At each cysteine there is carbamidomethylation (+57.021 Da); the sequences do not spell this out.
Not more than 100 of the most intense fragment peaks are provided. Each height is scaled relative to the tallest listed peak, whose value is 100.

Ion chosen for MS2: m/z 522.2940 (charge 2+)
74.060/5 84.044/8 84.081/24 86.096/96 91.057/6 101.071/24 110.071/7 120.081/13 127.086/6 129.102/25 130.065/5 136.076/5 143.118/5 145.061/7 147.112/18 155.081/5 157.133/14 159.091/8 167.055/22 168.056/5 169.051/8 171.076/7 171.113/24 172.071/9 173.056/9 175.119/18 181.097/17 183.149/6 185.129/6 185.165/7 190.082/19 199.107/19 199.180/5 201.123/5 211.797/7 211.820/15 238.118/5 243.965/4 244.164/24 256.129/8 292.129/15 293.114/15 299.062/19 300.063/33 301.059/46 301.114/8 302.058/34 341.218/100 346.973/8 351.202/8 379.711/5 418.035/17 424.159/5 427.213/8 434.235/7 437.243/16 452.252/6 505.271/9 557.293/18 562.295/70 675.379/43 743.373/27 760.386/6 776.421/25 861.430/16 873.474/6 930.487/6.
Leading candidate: LGPTLGAGTTR
Confidence: near certain, 99%
Other possibilities: none in contention
Calculated monoisotopic mass: 1042.5771 Da | Mass error: -3.5 ppm | Explained intensity: 32% | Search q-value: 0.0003 | Measured neutral mass: 1042.573 Da | Stretches of unproven order: G8-T10
What each peak is: y(1) = 175.119; y(4) = 434.235; y(5) = 505.271; y(6) = 562.295; y(7) = 675.379; y(8) = 776.421; y(9) = 873.474; y(9)++ = 437.243; y(10) = 930.487; b(2) = 171.113; y(8)-H2O++ = 379.711; b(4)-H2O = 351.202; a(2) = 143.118; internal-GPT-H2O = 238.118; internal-GPT = 256.129; T immonium = 74.060; L/I immonium = 86.096

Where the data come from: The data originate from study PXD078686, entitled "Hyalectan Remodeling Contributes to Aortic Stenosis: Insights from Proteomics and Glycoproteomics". The sample was obtained from Homo sapiens. The sample: material: aortic valve leaflet; extract: 4 M guanidine hydrochloride extract (core matrisome), deglycosylated. The proteins were cleaved with trypsin. Instrument: Q Exactive HF, HCD.